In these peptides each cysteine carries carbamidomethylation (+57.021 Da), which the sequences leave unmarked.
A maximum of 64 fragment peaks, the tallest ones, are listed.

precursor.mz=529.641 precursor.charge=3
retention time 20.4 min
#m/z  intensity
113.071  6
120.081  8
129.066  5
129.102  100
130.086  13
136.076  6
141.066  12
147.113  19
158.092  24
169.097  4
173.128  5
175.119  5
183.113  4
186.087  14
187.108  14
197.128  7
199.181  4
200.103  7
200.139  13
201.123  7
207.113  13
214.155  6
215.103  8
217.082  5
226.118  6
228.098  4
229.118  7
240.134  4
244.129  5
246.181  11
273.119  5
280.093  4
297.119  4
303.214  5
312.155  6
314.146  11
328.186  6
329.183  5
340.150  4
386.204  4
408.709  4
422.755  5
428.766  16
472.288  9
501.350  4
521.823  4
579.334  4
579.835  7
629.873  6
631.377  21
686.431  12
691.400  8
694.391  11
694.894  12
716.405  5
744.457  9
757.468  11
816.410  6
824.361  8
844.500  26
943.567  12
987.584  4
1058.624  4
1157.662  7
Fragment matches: 147.113 (y1+) | 246.181 (y2+) | 631.377 (y6+) | 744.457 (y7+) | 987.584 (y9+) | 1058.624 (y10+) | 629.873 (y12++) | 694.391 (y13++) | 200.139 (b2+) | 329.183 (b3+) | 129.102 (y1-H2O+) | 130.086 (y1-NH3+) | 183.113 (b2-NH3+) | 312.155 (b3-NH3+) | 273.119 (int(TGN)) | 386.204 (int(LTGN)) | 694.894 (y13++ iso1)
Proposed sequence: AKESIADKLTGNIVK - very strong
Bond coverage: 8 of 14; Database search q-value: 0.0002; Source protein: Leucine--tRNA ligase (leuS, C7GFH4); Residues: 777-791; Protein's organism: Roseburia intestinalis; Precursor neutral mass: 1585.901 Da; Residues the ladder does not order: A1-K2, S4-I5, D7-K8, T10-I13
Looks chimeric with: NAQIDVVSAGQVVRK (3+), giving 186.087 (b2+) | 303.214 (y2+) | 314.146 (b3+) | 501.350 (y4+) | 686.431 (y6+) | 757.468 (y7+) | 844.500 (y8+) | 943.567 (y9+) | 1157.662 (y11+)

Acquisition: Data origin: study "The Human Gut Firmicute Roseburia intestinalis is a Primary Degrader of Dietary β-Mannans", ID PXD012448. This one is from Roseburia intestinalis L1-82. The sample: strain: L1-82; genome: PRJNA30005; medium: YCFA with 0.5% acetylated galactoglucomannan; time: mid-exponential phase. Proteolysis was carried out with trypsin. Fragmentation: HCD; instrument: Q Exactive.